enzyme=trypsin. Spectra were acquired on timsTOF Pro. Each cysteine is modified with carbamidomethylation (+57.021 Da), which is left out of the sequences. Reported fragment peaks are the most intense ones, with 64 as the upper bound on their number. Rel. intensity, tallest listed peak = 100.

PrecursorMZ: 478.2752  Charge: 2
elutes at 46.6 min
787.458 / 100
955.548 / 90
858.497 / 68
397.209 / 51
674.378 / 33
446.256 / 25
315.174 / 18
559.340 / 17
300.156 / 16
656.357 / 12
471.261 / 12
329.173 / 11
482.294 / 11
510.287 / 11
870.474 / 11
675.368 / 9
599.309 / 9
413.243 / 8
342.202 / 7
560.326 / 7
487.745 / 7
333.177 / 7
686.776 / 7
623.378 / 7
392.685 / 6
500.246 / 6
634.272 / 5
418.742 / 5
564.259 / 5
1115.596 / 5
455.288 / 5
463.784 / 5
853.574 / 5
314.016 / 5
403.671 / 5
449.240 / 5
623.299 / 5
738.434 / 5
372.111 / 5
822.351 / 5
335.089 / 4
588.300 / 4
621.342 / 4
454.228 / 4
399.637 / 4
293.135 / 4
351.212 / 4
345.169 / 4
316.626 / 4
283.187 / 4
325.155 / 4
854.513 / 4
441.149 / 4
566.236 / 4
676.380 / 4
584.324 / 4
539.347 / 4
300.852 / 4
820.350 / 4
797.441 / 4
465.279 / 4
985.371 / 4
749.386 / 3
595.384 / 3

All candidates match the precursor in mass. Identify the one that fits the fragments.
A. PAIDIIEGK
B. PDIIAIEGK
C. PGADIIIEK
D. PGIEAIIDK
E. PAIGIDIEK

The answer is PAIDIIEGK, option A.

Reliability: 99%
Identified fragments: 333.177 y3, 446.256 y4, 559.340 y5, 674.378 y6, 787.458 y7, 858.497 y8, 397.209 b4, 510.287 b5, 623.378 b6, 656.357 y6-18, 329.173 y6-17^2+, 595.384 a6, 955.548 precursor, 300.156 AID internal, 342.202 IDI internal, 413.243 AIDI internal, 455.288 IDII internal